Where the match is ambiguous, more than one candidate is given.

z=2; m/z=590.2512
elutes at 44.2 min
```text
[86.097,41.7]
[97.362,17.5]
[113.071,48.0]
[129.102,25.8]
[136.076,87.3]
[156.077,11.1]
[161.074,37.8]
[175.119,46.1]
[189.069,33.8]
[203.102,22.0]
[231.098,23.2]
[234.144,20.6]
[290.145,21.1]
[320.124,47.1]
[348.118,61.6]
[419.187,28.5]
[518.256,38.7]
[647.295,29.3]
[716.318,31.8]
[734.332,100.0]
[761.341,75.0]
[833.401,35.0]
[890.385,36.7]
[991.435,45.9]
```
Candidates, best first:
* GMTENEVEDR, almost certain, 99%
Molecular formula: C45H74N14O21S | Calculated mass: 1178.4874 Da | Explained intensity: 45% | Bond coverage: 8 of 9 | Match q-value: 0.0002 | Source protein: Cullin-2 (CUL2, Q13617) | Organism: Homo sapiens | Measured neutral mass: 1178.488 Da | Stretches of unproven order: G1-M2
Fragment ions:
- a2, 161.074
- y1, 175.119
- b2, 189.069
- internal TE-28, 203.102
- internal TE, 231.098
- y2, 290.145
- y3, 419.187
- y4, 518.256
- y5, 647.295
- y6, 761.341
- y7, 890.385
- y8, 991.435

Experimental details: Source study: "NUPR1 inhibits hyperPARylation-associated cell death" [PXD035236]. Taxonomy: Homo sapiens. Recorded for this sample: strain: MiaPaCa-2; material: cell lysate immunoprecipitate; treatment: control (complete DMEM); time: 24 h; extract: anti-GFP immunoprecipitation (GFP-Trap). The protein sample was treated with trypsin for digestion. Measured on Q Exactive Plus (HCD).